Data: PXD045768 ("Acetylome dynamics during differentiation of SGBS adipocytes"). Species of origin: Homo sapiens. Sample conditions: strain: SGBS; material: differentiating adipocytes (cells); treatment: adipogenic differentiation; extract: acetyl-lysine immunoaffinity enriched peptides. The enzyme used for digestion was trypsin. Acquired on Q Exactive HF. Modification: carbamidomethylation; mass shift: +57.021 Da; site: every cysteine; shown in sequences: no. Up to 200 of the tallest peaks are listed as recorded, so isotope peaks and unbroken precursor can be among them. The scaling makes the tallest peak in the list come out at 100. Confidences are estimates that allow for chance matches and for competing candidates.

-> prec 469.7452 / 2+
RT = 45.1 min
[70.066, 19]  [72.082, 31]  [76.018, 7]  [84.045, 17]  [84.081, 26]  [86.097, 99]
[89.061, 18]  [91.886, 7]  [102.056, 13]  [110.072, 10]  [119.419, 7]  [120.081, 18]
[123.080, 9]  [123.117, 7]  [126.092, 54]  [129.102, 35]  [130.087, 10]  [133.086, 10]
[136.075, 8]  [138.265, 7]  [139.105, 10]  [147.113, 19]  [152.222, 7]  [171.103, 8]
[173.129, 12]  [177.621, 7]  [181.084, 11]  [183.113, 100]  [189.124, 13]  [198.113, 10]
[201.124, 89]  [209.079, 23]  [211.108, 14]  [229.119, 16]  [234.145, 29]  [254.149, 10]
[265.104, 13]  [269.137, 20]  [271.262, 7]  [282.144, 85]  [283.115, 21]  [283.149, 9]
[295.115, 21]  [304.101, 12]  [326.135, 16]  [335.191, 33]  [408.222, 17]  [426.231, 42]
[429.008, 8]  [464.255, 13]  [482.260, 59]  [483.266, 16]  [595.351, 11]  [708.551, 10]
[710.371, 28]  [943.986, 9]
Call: EVDLFTSK
Chance of being right: 99%
Mods: none
Molecular formula: C42H67N9O15
Backbone bonds with an ion: 6 of 7
From protein: Alpha-enolase (ENO1, P06733)
Position in protein: 21-28
Species: Homo sapiens
Neutral mass: 937.476 Da
Cleavage: one end was not made by the enzyme
Order not fixed by the main ion series: E1-V2
Identified fragments: 86.097 Imm-L/I, 201.124 a(2)+, 482.260 y(4)+, 129.102 y(1)-H2O+, 335.191 y(3)+, 72.082 Imm-V, 234.145 y(2)+, 710.371 y(6)+, 84.081 Imm-K-NH3, 147.113 y(1)+, 120.081 Imm-F, 84.045 Imm-E-H2O, 483.266 y(4)+ isotope, 326.135 b(3)-H2O+, 229.119 b(2)+, 211.108 b(2)-H2O+, 102.056 a(1)+, 464.255 y(4)-H2O+, 595.351 y(5)+, 130.087 y(1)-NH3+